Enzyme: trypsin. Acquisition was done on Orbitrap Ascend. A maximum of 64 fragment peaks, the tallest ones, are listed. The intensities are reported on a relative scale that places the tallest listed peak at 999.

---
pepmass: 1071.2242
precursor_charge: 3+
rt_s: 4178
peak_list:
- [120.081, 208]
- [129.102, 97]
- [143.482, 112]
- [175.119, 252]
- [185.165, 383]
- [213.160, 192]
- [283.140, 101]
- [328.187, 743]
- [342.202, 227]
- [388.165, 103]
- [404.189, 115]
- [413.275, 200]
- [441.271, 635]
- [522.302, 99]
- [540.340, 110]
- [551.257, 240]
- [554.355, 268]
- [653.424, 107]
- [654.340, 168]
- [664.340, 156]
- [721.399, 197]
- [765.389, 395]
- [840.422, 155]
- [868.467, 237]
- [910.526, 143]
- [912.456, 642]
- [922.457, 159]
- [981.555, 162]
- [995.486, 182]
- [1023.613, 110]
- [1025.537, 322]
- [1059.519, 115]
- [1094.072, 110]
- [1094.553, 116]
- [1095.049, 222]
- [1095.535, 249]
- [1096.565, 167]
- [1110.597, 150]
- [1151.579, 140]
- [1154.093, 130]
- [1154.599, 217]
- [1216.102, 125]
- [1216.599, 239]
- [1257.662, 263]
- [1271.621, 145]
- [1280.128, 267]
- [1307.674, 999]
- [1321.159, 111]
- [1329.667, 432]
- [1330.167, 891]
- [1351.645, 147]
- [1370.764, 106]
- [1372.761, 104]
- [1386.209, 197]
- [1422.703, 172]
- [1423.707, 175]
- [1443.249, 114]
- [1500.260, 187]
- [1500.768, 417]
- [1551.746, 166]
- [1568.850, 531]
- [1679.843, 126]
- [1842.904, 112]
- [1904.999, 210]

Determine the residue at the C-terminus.
Arginine, R.

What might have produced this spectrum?
VIDLIVQELAQFYKEDPNALFTLFNDR (high, 99%)

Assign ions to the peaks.
120.081: imm F
175.119: y1+
185.165: a2+
213.160: b2+
283.140: internal PNA
328.187: b3+
342.202: internal IDL
404.189: y3+
413.275: a4+
441.271: b4+
551.257: y4+
554.355: b5+
653.424: b6+
654.340: y11++
664.340: y5+
765.389: y6+
840.422: y14++
910.526: b8+
912.456: y7+
995.486: y16++
1023.613: b9+
1025.537: y8+
1059.519: y17++
1094.072: b19++
1151.579: y19++
1216.102: y20++
1216.599: y20++ M+1
1271.621: y21-NH3++
1280.128: y21++
1307.674: y11+
1321.159: y22-NH3++
1329.667: y22++
1330.167: y22++ M+1
1386.209: y23++
1422.703: y12+
1423.707: y12+ M+1
1500.260: y25++
1500.768: y25++ M+1
1551.746: y13+
1679.843: y14+
1842.904: y15+
1904.999: b16+